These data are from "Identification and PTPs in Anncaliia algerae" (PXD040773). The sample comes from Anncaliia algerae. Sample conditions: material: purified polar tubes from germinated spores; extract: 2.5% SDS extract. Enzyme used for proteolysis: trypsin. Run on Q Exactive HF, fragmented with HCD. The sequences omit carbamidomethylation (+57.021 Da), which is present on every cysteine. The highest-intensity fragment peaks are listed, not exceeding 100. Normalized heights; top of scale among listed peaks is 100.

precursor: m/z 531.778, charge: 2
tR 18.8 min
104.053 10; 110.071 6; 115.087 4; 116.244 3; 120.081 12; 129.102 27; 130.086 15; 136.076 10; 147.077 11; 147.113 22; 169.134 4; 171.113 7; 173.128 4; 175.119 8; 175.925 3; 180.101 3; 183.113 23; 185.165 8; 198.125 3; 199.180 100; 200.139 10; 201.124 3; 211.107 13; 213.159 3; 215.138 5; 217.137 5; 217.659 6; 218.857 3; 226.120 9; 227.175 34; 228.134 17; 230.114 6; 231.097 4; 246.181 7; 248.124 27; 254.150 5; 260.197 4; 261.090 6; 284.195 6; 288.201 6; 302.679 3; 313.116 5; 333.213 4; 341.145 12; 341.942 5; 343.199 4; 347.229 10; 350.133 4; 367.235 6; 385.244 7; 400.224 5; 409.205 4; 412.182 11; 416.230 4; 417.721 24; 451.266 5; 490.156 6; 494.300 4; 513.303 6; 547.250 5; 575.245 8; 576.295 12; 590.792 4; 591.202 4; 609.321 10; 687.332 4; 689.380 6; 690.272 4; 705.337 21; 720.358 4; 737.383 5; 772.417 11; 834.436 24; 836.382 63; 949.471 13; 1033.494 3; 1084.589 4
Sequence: LLMENDTVK
Posterior probability: 99%
Modifications: none
Calculated monoisotopic mass: 1061.5427 Da
Bonds covered: 7 of 8
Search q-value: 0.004
Residues whose order the peaks leave open: N5-D6
Fragment matches:
104.053,imm M
129.102,y1-H2O
130.086,y1-NH3
147.113,y1
199.180,a2
227.175,b2
246.181,y2
347.229,y3
490.156,int MEND
576.295,y5
687.332,y6-H2O
705.337,y6
836.382,y7
949.471,y8